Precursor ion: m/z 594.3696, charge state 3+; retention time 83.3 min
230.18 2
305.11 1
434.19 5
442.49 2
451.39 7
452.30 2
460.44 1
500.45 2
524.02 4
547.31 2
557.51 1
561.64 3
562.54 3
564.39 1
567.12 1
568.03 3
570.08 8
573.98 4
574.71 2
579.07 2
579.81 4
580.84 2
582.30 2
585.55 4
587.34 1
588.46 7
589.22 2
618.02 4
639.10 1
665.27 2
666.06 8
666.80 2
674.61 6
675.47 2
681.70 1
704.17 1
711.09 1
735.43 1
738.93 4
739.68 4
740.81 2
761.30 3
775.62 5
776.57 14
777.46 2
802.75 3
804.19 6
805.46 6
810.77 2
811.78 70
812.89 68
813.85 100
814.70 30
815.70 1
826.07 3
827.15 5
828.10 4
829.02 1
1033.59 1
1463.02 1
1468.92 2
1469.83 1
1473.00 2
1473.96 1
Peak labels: 666.06 b(6)++ | 588.46 prec-H2O+++ | 451.39 y(1) | 674.61 y(6)++ | 434.19 b(1) | 524.02 y(3)++ | 618.02 y(5)++ | 574.71 y(4)++ | 442.49 y(2)++ | 452.30 y(1) 13C | 735.43 b(4)
Leading candidate: (tmtpro)-EISTYK(tmtpro)K(tmtpro)
Confidence: 90%
Lower-ranked matches: none close
Modified residues: a TMTpro tag on the N-terminus, a TMTpro tag on K6 and a TMTpro tag on K7
Error: -2.6 ppm
Cleavages seen: 6 of 6
Species: Homo sapiens
Neutral mass: 1780.087 Da

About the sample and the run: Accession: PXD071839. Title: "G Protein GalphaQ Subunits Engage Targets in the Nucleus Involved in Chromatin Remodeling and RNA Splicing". The biological material was derived from Homo sapiens. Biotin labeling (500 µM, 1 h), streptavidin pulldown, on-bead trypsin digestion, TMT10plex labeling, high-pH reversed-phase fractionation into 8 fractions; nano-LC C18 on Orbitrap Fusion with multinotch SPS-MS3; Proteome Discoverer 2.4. Recorded for this sample: strain: HEK293A; material: cells; extract: streptavidin pulldown of biotinylated proteins; multiplexed conditions: Galphaq(Q209L)-TurboID, Galphaq(wild type)-TurboID, TurboID-CaaX control. Proteins were proteolysed with trypsin. The fragmentation method was CID, and the measurements were made on Orbitrap Fusion. Expect fragment mass errors of up to 0.5 m/z.